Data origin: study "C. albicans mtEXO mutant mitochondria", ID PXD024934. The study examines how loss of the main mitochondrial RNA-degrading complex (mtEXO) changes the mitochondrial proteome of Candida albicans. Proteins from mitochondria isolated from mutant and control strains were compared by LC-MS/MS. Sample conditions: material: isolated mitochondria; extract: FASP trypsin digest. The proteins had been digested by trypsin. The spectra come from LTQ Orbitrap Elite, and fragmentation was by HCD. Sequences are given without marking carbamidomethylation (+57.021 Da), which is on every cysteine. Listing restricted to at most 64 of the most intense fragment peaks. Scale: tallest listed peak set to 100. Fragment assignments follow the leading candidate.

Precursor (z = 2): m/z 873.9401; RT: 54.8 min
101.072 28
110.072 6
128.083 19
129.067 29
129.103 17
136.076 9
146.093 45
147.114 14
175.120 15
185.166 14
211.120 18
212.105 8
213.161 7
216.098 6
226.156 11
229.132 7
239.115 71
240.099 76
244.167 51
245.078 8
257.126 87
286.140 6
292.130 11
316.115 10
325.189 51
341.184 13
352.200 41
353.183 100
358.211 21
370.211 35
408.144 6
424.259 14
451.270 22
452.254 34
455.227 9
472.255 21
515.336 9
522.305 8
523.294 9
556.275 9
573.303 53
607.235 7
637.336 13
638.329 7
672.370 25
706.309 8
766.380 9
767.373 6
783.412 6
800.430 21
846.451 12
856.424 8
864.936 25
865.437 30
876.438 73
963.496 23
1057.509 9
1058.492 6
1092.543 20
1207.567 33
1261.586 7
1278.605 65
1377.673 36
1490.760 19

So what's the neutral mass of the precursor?
In daltons, 1745.866, from (m/z − 1.00728) × 2.

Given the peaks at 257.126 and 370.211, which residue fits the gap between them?
Spacing 113.085 -> leucine or isoleucine (L/I), residue mass 113.084.

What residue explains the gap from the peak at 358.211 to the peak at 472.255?
It works out to 114.044, which fits asparagine (N) (residue mass 114.043).

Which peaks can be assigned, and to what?
a1 = 101.072; y1-H2O = 129.103; imm. Y = 136.076; y1 = 147.114; int IV-CO = 185.166; int NP = 212.105; int IV = 213.161; int TN = 216.098; y2-H2O = 226.156; a2 = 229.132; b2-H2O = 239.115; b2-NH3 = 240.099; y2 = 244.167; int DE = 245.078; b2 = 257.126; int VAD = 286.140; int YQ = 292.130; int ADE = 316.115; y3-NH3 = 341.184; b3-H2O = 352.200; b3-NH3 = 353.183; y3 = 358.211; b3 = 370.211; int DEY = 408.144; b4-H2O = 451.270; b4-NH3 = 452.254; y4-NH3 = 455.227; y4 = 472.255; b5-H2O = 522.305; b5-NH3 = 523.294; y5-NH3 = 556.275; y5 = 573.303; b6-H2O = 637.336; y6 = 672.370; b7-H2O = 766.380; y7-NH3 = 783.412; y7 = 800.430; precursor-H2O++ = 864.936; precursor-NH3++ = 865.437; y8 = 963.496; b9-H2O = 1057.509; b9-NH3 = 1058.492; y9 = 1092.543; y10 = 1207.567; y11-NH3 = 1261.586; y11 = 1278.605; y12 = 1377.673; y13 = 1490.760

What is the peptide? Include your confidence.
QQIVADEYQVTNNPK
Reliability: 99%